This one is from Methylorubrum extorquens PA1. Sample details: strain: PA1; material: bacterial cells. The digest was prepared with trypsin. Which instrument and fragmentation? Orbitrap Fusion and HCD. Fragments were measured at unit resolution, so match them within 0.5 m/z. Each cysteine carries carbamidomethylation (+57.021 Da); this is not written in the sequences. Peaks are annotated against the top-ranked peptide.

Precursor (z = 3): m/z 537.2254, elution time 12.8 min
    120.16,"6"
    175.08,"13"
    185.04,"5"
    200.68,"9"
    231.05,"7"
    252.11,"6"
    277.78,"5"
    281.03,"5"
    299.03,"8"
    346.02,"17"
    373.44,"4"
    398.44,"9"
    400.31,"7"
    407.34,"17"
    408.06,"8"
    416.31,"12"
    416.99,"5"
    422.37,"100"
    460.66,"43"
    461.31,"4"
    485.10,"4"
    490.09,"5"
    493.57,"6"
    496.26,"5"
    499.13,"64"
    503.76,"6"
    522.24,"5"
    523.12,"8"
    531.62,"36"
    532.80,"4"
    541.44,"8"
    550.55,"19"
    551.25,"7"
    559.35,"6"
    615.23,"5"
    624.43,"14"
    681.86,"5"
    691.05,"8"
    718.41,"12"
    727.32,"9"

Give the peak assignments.
y1 at 175.08, y11++ at 559.35, y13+++ at 460.66, y14+++ at 499.13, b3 at 346.02, b14++ at 718.41, y7-H2O++ at 407.34, y11-H2O++ or b5 at 550.55, p-H2O+++ at 531.62, immonium F at 120.16

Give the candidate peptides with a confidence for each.
#1 DDDFGGGDRGDRGDR	99%

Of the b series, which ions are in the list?
b3 and b14.

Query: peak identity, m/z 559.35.
Peak at m/z 559.35, assigned y11++: the last 11 residues (GGGDRGDRGDR), charge 2+.